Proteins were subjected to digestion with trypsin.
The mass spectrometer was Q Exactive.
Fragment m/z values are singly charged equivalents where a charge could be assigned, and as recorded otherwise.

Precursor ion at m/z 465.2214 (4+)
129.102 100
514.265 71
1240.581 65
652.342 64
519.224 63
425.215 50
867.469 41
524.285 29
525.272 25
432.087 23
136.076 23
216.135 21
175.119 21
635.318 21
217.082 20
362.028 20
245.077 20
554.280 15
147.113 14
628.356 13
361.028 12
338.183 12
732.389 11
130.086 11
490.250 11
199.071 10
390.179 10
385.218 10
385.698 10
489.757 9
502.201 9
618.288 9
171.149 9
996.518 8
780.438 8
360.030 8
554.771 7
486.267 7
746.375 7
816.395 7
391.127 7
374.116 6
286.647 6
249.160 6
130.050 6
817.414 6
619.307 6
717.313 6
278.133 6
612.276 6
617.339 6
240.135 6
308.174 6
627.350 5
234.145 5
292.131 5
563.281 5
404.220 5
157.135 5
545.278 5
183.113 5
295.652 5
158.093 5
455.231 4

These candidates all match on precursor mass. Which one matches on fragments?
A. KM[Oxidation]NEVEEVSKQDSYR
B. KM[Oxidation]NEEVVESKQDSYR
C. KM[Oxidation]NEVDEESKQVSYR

KM[Oxidation]NEVDEESKQVSYR, listed as C.

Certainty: 0.99
Marked peaks:
m/z 175.12: y(1)
m/z 338.18: y(2)
m/z 425.22: y(3)
m/z 524.29: y(4)
m/z 652.34: y(5)
m/z 780.44: y(6)
m/z 867.47: y(7)
m/z 996.52: y(8)
m/z 563.28: y(9)²⁺
m/z 1240.58: y(10)
m/z 390.18: b(3)
m/z 519.22: b(4)
m/z 618.29: b(5)
m/z 158.09: y(1)-NH3
m/z 635.32: y(5)-NH3
m/z 489.76: y(8)-H2O²⁺
m/z 490.25: y(8)-NH3²⁺
m/z 554.28: y(9)-H2O²⁺
m/z 554.77: y(9)-NH3²⁺
m/z 612.28: y(10)-NH3²⁺
m/z 502.20: b(4)-NH3
m/z 199.07: internal-ES-H2O
m/z 216.14: internal-SK
m/z 217.08: internal-ES
m/z 245.08: internal-DE
m/z 391.13: internal-M[Oxidation]NE
m/z 136.08: Y immonium